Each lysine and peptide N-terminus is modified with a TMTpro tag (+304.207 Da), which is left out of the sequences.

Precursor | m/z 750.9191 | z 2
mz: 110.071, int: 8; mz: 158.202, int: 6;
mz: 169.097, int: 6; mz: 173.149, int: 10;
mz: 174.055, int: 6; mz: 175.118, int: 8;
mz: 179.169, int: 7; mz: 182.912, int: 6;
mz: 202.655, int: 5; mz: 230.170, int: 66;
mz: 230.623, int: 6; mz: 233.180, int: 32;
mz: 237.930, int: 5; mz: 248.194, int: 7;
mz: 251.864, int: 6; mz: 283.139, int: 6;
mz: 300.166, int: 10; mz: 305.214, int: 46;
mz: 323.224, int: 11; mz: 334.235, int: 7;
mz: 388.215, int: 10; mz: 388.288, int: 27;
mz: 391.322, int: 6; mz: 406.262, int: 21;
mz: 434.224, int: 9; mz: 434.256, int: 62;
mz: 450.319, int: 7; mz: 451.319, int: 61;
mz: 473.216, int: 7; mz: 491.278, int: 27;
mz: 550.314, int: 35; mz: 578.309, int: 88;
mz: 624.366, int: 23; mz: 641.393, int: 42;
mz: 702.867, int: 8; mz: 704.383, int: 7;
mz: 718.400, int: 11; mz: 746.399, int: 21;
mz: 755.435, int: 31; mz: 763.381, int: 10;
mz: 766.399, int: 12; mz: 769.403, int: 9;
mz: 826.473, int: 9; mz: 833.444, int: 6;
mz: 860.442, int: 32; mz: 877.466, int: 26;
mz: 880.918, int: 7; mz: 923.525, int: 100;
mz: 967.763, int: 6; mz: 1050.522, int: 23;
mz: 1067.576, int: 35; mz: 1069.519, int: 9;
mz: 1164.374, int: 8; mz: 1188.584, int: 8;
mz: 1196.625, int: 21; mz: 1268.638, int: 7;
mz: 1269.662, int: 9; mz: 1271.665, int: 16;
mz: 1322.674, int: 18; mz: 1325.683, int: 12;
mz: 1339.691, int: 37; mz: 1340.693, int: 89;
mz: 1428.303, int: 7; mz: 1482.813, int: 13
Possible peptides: {"EGSPANW[Trp->Kynurenin]K": "90%"}
PTMs: oxidation to kynurenine on W7; Precursor mass error: +0.5 ppm; From protein: Actin-like protein 6A (Actl6a, Q9Z2N8); Location: 231-238; Taxon: Mus musculus; Observed mass: 1499.824 Da; Order not shown by the fragments: none
Labelled peaks: 169.10 int(PA); 283.14 int(PAN); 305.21 whole tag; 406.26 a1; 434.26 b1; 451.32 y1; 473.22 int(PANW[Trp->Kynurenin]); 491.28 b2; 550.31 a3; 578.31 b3; 624.37 y2-NH3; 641.39 y2; 718.40 a5; 746.40 b5; 755.44 y3; 826.47 y4; 860.44 b6; 923.53 y5; 1050.52 b7; 1067.58 y7

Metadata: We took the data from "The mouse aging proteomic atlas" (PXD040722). The sample was taken from Mus musculus. Experimental condition: strain: C57BL/6J; genotype: wild type; mixed in run: ages 6, 15, 24 and 30 months. The protease here was trypsin. Instrument used: Orbitrap Fusion Lumos.